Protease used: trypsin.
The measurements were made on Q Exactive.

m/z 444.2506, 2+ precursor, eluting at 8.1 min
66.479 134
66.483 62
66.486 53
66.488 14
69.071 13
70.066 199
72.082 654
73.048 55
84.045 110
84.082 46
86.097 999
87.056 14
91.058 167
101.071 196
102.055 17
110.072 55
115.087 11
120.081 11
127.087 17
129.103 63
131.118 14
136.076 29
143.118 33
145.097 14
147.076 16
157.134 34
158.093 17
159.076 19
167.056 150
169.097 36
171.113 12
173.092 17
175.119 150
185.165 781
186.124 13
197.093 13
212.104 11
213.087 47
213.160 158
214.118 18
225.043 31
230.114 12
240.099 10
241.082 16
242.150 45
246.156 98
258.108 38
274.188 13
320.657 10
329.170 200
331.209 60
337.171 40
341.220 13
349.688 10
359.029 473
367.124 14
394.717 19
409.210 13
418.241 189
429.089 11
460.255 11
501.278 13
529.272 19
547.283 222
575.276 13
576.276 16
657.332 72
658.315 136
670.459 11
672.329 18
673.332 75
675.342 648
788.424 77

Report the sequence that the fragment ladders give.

Precursor m/z 444.2506, charge 2+, neutral mass 886.487 Da.

Start at 19.018 (water plus a proton) and follow the y series from the C-terminus:
y1 175.119: +156.101 = R
y2 274.188: +99.069 = V
y3 331.209: +57.021 = G
y4 418.241: +87.032 = S
y5 547.283: +129.042 = E
y6 675.342: +128.059 = Q
y7 788.424: +113.082 = L/I
From: last y ion; to: whole peptide (MH+); difference: 99.07 = V

With a proton (1.007) as the starting point, the b ladder from the N-terminus reads:
b2 213.160: +212.153 = a gap (could be L/I + V, in either order)
b3 341.220: +128.060 = Q

Assigned peptide VIQESGVR, theoretical mass 886.487 Da. The mass differences alone cannot distinguish L from I.

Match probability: 99%
Peaks accounted for:
72.082,imm. V
84.045,imm. E-H2O
86.097,imm. L/I
101.071,imm. Q
102.055,imm. E
158.093,y1-NH3
175.119,y1
185.165,a2
213.160,b2
230.114,internal QE-CO
240.099,internal QE-H2O
242.150,internal IQ
258.108,internal QE
274.188,y2
329.170,y6-H2O++
331.209,y3
341.220,b3
394.717,y7++
418.241,y4
529.272,y5-H2O
547.283,y5
657.332,y6-H2O
658.315,y6-NH3
675.342,y6
788.424,y7